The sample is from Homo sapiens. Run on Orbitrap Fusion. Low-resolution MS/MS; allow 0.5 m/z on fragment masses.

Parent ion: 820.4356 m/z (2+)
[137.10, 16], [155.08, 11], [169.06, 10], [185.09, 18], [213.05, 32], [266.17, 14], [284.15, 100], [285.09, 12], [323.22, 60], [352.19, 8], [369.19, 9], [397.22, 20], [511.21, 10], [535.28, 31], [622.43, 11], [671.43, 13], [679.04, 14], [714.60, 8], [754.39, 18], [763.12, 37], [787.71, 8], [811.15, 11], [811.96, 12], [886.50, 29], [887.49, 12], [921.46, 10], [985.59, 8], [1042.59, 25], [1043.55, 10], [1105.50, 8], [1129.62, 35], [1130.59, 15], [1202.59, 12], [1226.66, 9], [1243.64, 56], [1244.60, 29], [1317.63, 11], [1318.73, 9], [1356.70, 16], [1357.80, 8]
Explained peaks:
| m/z | ion |
|---|---|
| 155.08 | y1 |
| 323.22 | y3 |
| 535.28 | y5 |
| 671.43 | y6 |
| 886.50 | y8 |
| 985.59 | y9 |
| 1042.59 | y10 |
| 1129.62 | y11 |
| 1243.64 | y12 |
| 622.43 | y12 2+ |
| 1356.70 | y13 |
| 679.04 | y13 2+ |
| 714.60 | y14 2+ |
| 763.12 | y15 2+ |
| 213.05 | b2 |
| 284.15 | b3 |
| 397.22 | b4 |
| 511.21 | b5 |
| 754.39 | b8 |
| 1105.50 | b11 |
| 1202.59 | b12 |
| 1317.63 | b13 |
| 137.10 | y1-H2O |
| 1226.66 | y12-NH3 |
| 266.17 | b3-H2O |
| 185.09 | a2 |
| 369.19 | a4 |
| 887.49 | y8 isotope |
| 1043.55 | y10 isotope |
| 1130.59 | y11 isotope |
| 1244.60 | y12 isotope |
| 1318.73 | b13 isotope |
| 1357.80 | y13 isotope |
Call: DPALNSGVSQK[+8.0142]PDPAK[+8.0142] (0.99)
Modifications: a heavy SILAC label on K11 and a heavy SILAC label on K16
Elemental formula: C57[13C]12H114N16[15N]4O25
Theoretical neutral mass: 1638.8548 Da
Explained intensity: 91%
Bond coverage: 13 of 15
Protein match: DNA topoisomerase 2-alpha (TOP2A, P11388)
Location: 1444-1459
Protein's organism: Homo sapiens
Precursor neutral mass: 1638.857 Da
Residues whose order the peaks leave open: S9-Q10, P14-A15